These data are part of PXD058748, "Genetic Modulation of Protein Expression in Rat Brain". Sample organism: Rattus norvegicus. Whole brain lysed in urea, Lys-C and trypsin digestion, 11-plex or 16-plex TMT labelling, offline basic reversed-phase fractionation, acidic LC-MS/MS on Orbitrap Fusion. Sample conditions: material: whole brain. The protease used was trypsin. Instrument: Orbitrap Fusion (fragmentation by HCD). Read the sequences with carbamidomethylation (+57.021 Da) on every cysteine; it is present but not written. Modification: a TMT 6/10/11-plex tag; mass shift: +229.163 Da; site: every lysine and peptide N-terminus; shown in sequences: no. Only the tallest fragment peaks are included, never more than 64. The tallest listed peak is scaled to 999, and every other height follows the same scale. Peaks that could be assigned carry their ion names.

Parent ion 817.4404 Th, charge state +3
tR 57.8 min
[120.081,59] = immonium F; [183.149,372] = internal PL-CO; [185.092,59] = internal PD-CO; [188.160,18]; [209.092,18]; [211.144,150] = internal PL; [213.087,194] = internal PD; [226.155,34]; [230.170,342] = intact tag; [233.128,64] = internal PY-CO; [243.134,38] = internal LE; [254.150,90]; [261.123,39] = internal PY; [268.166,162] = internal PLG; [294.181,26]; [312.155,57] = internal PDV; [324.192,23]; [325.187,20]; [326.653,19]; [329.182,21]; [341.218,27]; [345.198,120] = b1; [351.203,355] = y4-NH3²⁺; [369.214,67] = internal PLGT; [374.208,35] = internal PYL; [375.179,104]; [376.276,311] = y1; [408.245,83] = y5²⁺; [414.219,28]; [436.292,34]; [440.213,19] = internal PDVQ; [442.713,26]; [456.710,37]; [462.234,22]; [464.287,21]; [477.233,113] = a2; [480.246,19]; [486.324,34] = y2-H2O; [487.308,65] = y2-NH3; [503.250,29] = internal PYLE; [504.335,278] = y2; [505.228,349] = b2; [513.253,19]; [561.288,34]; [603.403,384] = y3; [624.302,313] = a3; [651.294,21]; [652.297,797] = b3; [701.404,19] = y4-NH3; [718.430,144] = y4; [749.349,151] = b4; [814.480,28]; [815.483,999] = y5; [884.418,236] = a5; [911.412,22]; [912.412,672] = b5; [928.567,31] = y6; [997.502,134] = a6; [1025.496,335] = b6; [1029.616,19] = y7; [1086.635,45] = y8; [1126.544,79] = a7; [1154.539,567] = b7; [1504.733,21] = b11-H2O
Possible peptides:
* DCFPYLEPLGTIPDVQK	firm
Mods: only the fixed ones
Elemental formula: C107[13C]8H178N22[15N]2O32S
Calculated monoisotopic mass: 2449.2969 Da
Mass error: +1.0 ppm
Intensity explained: 92%
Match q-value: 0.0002
Taxon: Rattus norvegicus
Measured neutral mass: 2449.299 Da